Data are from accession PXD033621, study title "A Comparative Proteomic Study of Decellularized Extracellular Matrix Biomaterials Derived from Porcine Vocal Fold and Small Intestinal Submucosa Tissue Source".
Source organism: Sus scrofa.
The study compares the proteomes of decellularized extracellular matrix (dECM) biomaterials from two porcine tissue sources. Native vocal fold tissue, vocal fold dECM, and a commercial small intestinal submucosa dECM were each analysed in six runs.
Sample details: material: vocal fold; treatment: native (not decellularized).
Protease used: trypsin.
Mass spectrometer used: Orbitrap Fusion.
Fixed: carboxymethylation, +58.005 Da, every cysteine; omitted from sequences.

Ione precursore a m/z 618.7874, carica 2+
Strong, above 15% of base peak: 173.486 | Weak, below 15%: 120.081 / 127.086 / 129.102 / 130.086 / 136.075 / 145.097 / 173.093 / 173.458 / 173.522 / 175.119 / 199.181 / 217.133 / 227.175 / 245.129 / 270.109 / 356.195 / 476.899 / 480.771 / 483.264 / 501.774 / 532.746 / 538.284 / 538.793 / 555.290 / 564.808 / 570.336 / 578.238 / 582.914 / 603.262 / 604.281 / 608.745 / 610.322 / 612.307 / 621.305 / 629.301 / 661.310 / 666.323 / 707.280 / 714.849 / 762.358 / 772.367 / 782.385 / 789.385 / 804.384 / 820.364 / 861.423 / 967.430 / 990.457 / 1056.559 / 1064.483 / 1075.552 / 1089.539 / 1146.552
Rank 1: ATPFIECNGAR
Confidence: very strong
Not ruled out: none close
Chemical formula: C52H81N15O18S
Theoretical neutral mass: 1235.5605 Da
Precursor mass error: -0.2 ppm
Share of listed intensity explained: 19%
Backbone bonds with an ion: 6 of 10
Interpreted peaks: 175.12 is y1 | 578.24 is y5 | 707.28 is y6 | 967.43 is y8 | 1064.48 is y9 | 532.75 is y9²⁺ | 173.09 is b2 | 820.36 is b7 | 145.10 is a2 | 120.08 is imm F
Probably mixed in: LLSDPGQGVEVTGHYER [z=3] - 227.18 is b2 | 604.28 is y4 | 661.31 is y5 | 762.36 is y6 | 861.42 is y7 | 1089.54 is y9 | 1146.55 is y10